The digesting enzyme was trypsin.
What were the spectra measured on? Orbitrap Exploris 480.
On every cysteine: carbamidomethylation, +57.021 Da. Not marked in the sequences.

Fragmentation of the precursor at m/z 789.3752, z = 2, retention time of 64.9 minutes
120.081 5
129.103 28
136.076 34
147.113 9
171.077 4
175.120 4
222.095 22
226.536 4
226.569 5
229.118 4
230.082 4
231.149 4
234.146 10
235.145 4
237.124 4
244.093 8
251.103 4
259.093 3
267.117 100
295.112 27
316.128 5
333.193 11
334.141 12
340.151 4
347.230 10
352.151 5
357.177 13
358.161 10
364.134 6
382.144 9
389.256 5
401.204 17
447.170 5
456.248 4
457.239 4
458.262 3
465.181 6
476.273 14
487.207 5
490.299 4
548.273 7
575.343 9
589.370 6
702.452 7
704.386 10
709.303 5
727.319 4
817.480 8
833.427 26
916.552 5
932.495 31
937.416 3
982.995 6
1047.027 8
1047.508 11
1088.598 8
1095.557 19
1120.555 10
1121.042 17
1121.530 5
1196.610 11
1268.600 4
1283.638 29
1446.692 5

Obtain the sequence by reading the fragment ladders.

The precursor at m/z 789.3752, charge 2+, has a neutral mass of 1576.736 Da.

y series, read from the C-terminus, starting from water plus a proton (19.018):
y1 147.113: +128.095 = K
y2 234.146: +87.033 = S
y3 347.230: +113.084 = L/I
y4 476.273: +129.043 = E
y5 575.343: +99.070 = V
y6 704.386: +129.043 = E
y7 833.427: +129.041 = E
y8 932.495: +99.068 = V
y9 1095.557: +163.062 = Y
y10 1196.610: +101.053 = T
y11 1283.638: +87.028 = S
y12 1446.692: +163.054 = Y
Beyond the last y ion, up to the whole peptide (MH+): 131.05 = M

We read the b series from the N-terminus, starting from a proton (1.007):
b2 295.112: +294.105 = a gap (could be F + M(+15.99), or M + Y, in either order)
b3 382.144: +87.032 = S

The sequence assigned to this spectrum is MYSTYVEEVELSK, and its computed mass is 1576.733 Da. The steps do not tell L from I, so the letters chosen there are not shown by the ladders.

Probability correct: 0.99
Interpreted peaks: a2 267.12, Y immonium 136.08, y8 932.50, y11 1283.64, y1-H2O 129.10, b2 295.11, y7 833.43, y9 1095.56, y4 476.27, int. YST-H2O 334.14, y10 1196.61, y2 234.15, y3 347.23, y6 704.39, int. VEE 358.16, b3 382.14, y5 575.34, y1 147.11, b3-H2O 364.13, b4-H2O 465.18, int. EEVE 487.21, y12 1446.69, int. YST 352.15, int. YS 251.10, int. VEE-H2O 340.15, b6-H2O 727.32, int. VE 229.12, y4-H2O 458.26, int. EE 259.09